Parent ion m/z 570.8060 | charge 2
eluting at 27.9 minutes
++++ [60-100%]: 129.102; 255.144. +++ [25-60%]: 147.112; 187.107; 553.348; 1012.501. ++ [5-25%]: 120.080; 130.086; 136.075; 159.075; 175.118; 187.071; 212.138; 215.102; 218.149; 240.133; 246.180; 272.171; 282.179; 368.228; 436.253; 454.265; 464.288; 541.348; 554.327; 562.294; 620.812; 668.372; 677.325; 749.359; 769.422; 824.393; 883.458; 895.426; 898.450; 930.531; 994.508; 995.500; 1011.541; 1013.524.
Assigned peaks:
mz,ion
129.102,y1-18
147.112,y1
1012.501,y9
895.426,b8
883.458,y8
130.086,y1-17
120.080,imm(F)
562.294,prec-17(2+)
246.180,y2
824.393,b7
240.133,b2-18
677.325,b6
769.422,y7
668.372,y6
994.508,b9
464.288,y4
Sequences that fit:
1. KENTGFFAVK: confident
Theoretical neutral mass: 1139.5975 Da
Matched intensity: 46%
Bond coverage: 8 of 9
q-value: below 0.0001
Protein match: Profilin-1 (pfn-1, Q9XW16)
Protein's organism: Caenorhabditis elegans
Order taken from the database: G5-F6

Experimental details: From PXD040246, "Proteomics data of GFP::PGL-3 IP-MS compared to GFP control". Origin (species): Caenorhabditis elegans. Conditions of this sample: material: embryos; treatment: heat stress (26 °C); extract: GFP-Trap immunoprecipitation. Proteins were subjected to digestion with trypsin. Acquired on Orbitrap Exploris 480 with HCD.